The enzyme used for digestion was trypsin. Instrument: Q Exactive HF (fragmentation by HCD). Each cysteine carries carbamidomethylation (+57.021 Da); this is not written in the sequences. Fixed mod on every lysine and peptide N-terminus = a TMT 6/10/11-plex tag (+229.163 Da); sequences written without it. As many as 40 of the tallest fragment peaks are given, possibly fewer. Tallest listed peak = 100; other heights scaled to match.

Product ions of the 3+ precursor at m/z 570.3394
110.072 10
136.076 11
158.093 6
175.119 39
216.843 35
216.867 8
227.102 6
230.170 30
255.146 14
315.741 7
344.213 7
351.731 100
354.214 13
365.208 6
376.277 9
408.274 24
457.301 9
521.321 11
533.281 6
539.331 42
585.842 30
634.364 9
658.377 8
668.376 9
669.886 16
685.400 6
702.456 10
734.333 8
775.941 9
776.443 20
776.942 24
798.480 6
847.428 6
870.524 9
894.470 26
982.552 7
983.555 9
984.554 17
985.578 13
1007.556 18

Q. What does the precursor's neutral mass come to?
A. Result 1707.996 Da; calc: (m/z − 1.00728) × 3.

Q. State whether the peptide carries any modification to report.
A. No, nothing to report.

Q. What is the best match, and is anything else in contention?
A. KDLPEEPAPVR
Match probability: 0.99
Competing matches: none

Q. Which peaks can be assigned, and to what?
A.
y_1-NH3: 158.093
y_1: 175.119
int PE: 227.102
cleaved tag: 230.170
b_2++: 351.731
y_3-NH3: 354.214
b_3++: 408.274
b_5++: 521.321
y_5: 539.331
b_6++: 585.842
b_7++: 634.364
y_6: 668.376
b_8++: 669.886
b_2: 702.456
y_8: 894.470
y_9: 1007.556

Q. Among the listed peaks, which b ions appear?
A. b2, b3, b5, b6, b7 and b8.

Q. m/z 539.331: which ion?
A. The peak at m/z 539.331 belongs to y_5, i.e. the last 5 residues (PAPVR), charge 1+.

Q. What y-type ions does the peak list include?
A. y1, y5, y6, y8 and y9.

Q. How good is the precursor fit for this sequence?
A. Computed m/z 570.3381, giving +2.3 ppm error.